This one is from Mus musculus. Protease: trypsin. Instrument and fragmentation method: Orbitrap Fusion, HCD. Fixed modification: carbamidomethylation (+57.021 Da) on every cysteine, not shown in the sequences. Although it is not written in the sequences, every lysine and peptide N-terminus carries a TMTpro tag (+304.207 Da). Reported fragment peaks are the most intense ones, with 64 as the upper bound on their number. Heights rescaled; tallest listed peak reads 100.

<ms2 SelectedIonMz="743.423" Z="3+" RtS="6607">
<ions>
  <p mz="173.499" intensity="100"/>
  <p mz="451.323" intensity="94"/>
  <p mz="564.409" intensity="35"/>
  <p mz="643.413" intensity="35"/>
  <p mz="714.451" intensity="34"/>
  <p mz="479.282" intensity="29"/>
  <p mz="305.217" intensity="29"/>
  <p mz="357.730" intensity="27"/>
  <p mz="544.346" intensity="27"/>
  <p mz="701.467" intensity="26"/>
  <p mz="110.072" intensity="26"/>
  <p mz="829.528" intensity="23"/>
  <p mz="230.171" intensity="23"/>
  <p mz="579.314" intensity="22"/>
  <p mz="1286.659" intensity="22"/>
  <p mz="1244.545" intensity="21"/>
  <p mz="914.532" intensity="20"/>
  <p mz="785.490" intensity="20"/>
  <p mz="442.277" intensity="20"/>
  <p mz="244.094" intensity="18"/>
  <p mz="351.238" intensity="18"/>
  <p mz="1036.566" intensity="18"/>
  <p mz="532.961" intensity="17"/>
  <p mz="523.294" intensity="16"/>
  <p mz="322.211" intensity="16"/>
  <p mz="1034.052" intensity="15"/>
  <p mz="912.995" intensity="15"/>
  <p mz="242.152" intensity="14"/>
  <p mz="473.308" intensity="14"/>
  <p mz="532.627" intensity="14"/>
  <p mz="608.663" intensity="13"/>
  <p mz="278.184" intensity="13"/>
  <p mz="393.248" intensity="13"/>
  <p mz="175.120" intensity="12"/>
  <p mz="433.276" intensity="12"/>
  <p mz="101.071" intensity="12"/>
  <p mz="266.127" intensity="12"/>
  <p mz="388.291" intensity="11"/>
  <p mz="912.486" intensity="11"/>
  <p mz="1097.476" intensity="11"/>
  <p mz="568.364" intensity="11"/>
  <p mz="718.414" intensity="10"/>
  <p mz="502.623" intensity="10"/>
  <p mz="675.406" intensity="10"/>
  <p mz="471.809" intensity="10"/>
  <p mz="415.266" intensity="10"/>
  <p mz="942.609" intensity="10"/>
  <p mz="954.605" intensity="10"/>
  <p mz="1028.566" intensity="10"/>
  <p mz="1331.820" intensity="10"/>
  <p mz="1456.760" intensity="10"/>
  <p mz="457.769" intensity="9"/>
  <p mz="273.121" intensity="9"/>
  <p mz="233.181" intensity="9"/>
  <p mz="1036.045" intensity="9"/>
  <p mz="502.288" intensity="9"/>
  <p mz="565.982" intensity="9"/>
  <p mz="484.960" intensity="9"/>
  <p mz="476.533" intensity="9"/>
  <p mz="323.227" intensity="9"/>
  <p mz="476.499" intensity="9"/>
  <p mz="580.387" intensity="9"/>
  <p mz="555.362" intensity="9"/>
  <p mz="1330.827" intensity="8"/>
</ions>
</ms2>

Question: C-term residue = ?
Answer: Lysine, K.

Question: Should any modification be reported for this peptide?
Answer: None to report.

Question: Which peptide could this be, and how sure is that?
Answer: PAAVAAENEEIGAHIK (confidence 0.99)

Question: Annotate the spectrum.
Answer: 451.323 [y1], 564.409 [y2], 701.467 [y3], 351.238 [y3^2], 829.528 [y5], 415.266 [y5^2], 942.609 [y6], 471.809 [y6^2], 473.308 [b2], 544.346 [b3], 643.413 [b4], 714.451 [b5], 785.490 [b6], 914.532 [b7], 1028.566 [b8], 1286.659 [b10], 1456.760 [b12], 242.152 [int(AAV)], 266.127 [int(GAH)], 110.072 [Imm-H], 305.217 [cleaved tag]

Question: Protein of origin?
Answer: Talin-1 (Tln1, P26039), residues 1902 to 1917.

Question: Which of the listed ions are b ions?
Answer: b2, b3, b4, b5, b6, b7, b8, b10 and b12.